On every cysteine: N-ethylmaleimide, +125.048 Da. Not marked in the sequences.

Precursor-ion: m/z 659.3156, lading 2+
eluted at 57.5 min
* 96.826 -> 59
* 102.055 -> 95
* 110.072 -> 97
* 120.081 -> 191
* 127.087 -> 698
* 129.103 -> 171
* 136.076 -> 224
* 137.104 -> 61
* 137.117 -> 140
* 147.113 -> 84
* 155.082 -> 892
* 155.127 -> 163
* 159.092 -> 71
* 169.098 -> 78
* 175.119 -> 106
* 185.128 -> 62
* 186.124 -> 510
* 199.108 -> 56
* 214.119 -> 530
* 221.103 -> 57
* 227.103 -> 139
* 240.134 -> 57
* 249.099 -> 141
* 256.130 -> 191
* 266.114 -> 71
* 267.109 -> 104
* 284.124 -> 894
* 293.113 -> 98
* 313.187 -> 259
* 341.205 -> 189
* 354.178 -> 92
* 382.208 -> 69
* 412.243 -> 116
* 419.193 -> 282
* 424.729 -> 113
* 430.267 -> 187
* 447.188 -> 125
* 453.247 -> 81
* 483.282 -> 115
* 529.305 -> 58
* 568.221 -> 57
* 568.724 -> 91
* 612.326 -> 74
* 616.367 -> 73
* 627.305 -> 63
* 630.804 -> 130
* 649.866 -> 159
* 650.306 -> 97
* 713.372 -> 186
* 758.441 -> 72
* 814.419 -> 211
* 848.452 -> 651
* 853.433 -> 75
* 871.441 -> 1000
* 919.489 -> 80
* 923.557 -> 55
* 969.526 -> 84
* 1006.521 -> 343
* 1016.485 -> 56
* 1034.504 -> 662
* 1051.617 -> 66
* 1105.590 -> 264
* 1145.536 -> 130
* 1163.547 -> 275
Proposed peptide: GPEYGTTEAAWK(+8)
Certainty: 0.99
Monoisotopic mass: 1316.6128 Da; Intensity explained: 59%; Source protein: Syndapin, isoform C (Synd, A0A0B4KH28); Residues: 72-83; Neutral mass: 1316.617 Da
Peak identities: imm E (102.055), a(2) (127.087), imm Y (136.076), y(1)-H2O (137.117), b(2) (155.082), y(1) (155.127), imm W (159.092), int PE-CO (199.108), int PE (227.103), a(3) (256.130), b(3)-H2O (266.114), b(3) (284.124), int EY (293.113), y(2) (341.205), y(3) (412.243), a(4) (419.193), b(4) (447.188), y(4) (483.282), y(5) (612.326), y(11)++ (630.804), precursor-H2O++ (650.306), y(6) (713.372), y(7) (814.419), y(8)-H2O (853.433), y(8) (871.441), y(9)-H2O (1016.485), y(9) (1034.504), y(10)-H2O (1145.536), y(10) (1163.547)

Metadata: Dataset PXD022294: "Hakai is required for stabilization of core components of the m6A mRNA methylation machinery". This sample is of Drosophila melanogaster origin. Peptides were produced with trypsin as the protease. Instrument: Q Exactive Plus (fragmentation by HCD).